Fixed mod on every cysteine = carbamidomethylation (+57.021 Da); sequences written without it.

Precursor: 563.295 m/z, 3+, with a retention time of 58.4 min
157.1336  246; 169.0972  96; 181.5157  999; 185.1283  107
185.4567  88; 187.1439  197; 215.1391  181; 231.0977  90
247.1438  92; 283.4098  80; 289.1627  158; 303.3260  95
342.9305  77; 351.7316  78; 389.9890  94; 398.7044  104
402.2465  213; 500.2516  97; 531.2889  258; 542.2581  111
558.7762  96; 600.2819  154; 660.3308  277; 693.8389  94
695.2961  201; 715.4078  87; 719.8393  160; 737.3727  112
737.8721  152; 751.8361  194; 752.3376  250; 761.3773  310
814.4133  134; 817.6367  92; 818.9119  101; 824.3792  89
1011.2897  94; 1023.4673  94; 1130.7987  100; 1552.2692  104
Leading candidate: LTPAICASITEELGGR (confidence 0.90)
Chemical formula: C71H122N20O25S | Monoisotopic mass: 1686.8611 Da | Bonds covered: 7 of 15 | Source protein: Protein kinase domain-containing protein (CHLRE_14g612000v5, A0A2K3CXA7) | Position in protein: 930-945 | Protein's organism: Chlamydomonas reinhardtii | Precursor neutral mass: 1686.863 Da
Marked peaks: 187.1439: a(2), 215.1391: b(2), 289.1627: y(3), 402.2465: y(4), 531.2889: y(5), 600.2819: PAICAS internal, 660.3308: y(6), 737.3727: y(14)++, 737.8721: y(14)++ iso1, 761.3773: y(7), 814.4133: b(8)

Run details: The sample analysed here came from Chlamydomonas reinhardtii. Recorded for this sample: strain: CC-4422 (dhc1b-3, mt+); genotype: dhc1b-3 temperature-sensitive dynein-2 heavy chain mutant; material: cilia; treatment: 34 °C for 10 hours, in situ DSSO cross-linking; medium: Tris-acetate-phosphate (TAP); extract: DSSO cross-linked peptides, size exclusion chromatography fraction; fraction: SEC C4. The proteins were cleaved with trypsin. Spectrometer: Orbitrap Eclipse.